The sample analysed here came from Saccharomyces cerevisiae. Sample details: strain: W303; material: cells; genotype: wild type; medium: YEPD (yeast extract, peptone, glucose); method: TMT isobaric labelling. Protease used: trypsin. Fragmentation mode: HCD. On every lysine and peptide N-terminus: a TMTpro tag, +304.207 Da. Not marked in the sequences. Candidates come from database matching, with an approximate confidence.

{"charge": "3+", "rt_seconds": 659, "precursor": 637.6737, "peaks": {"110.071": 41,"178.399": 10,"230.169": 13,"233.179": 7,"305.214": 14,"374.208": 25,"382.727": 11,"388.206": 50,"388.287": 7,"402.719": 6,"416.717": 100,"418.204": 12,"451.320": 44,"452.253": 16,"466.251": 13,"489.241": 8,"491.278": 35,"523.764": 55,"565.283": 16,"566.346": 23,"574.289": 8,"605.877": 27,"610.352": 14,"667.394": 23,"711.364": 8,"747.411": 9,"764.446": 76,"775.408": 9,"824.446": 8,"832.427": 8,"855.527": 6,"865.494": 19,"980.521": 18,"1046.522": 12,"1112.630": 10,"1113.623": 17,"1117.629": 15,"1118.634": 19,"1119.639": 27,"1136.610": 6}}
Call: GEFHGVDTPTDK
Est. probability: 99%
Molecular formula: C72[13C]14H133N17[15N]4O27 | Calculated monoisotopic mass: 1910.0031 Da | Precursor mass error: -2.0 ppm | Cleavages seen: 9 of 11 | Protein match: Congo red hypersensitive protein 1 (CRH1, P53301) | Stretches of unproven order: G1-E2, F3-H4
Annotated peaks:
| m/z | ion |
|---|---|
| 416.72 | b5 2+ |
| 764.45 | y4 |
| 523.76 | b7 2+ |
| 388.21 | b4 2+ |
| 451.32 | y1 |
| 110.07 | imm. H |
| 491.28 | b2 |
| 667.39 | y3 |
| 566.35 | y2 |
| 865.49 | y5 |
| 980.52 | y6 |
| 565.28 | b8-H2O 2+ |
| 610.35 | a3 |
| 305.21 | intact tag |
| 466.25 | b6 2+ |
| 1046.52 | b7 |
| 382.73 | y4 2+ |
| 747.41 | a4 |
| 775.41 | b4 |
| 574.29 | b8 2+ |
| 832.43 | b5 |
| 1136.61 | y8 |